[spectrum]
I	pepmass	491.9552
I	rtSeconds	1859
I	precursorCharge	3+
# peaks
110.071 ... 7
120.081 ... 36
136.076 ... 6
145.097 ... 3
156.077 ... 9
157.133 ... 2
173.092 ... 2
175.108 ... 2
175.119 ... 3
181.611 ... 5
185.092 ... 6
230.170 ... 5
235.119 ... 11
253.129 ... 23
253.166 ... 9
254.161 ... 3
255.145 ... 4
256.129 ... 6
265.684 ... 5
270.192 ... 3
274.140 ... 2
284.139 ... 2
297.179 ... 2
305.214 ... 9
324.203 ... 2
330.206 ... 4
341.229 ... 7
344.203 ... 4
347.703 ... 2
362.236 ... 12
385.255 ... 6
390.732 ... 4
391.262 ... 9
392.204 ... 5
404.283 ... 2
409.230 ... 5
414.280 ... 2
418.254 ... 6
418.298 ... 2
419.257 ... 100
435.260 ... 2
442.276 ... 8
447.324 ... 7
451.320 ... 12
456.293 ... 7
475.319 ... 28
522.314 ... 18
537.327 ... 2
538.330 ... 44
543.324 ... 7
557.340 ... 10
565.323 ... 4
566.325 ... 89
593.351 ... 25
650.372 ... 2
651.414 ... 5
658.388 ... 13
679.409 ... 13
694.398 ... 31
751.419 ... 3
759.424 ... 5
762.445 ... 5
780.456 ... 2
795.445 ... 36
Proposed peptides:
  (tmtpro)-NFLTTAIRPH - very strong
Modified residues: a TMTpro tag on the N-terminus
Formula: C61[13C]7H109N17[15N]2O17
Intensity explained: 73%
Bond coverage: 9 of 9
Protein match: Sterol-4-alpha-carboxylate 3-dehydrogenase, decarboxylating (NSDHL, Q15738)
Location: 192-201
Specificity: one end was not made by the enzyme
Order taken from the database: none
What each peak is: 110.071 (Imm-H) | 120.081 (Imm-F) | 145.097 (int. TA-CO) | 156.077 (y1+) | 173.092 (int. TA) | 235.119 (y2-H2O+) | 253.129 (y2+) | 254.161 (int. RP) | 256.129 (int. TTA-H2O) | 270.192 (int. IR) | 274.140 (int. TTA) | 297.179 (y5++) | 305.214 (whole tag) | 341.229 (int. AIR) | 347.703 (y6++) | 391.262 (a1+) | 392.204 (y3-NH3+) | 409.230 (y3+) | 419.257 (b1+) | 442.276 (int. TAIR) | 522.314 (y4+) | 538.330 (a2+) | 566.325 (b2+) | 593.351 (y5+) | 651.414 (a3+) | 679.409 (b3+) | 694.398 (y6+) | 762.445 (b4-H2O+) | 780.456 (b4+) | 795.445 (y7+)

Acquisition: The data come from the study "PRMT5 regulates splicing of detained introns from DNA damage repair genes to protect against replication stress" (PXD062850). The specimen is from Homo sapiens. Sample details: material: Merkel cell carcinoma cells. The enzyme used for digestion was trypsin. MS/MS on Orbitrap Eclipse, fragmentation by HCD.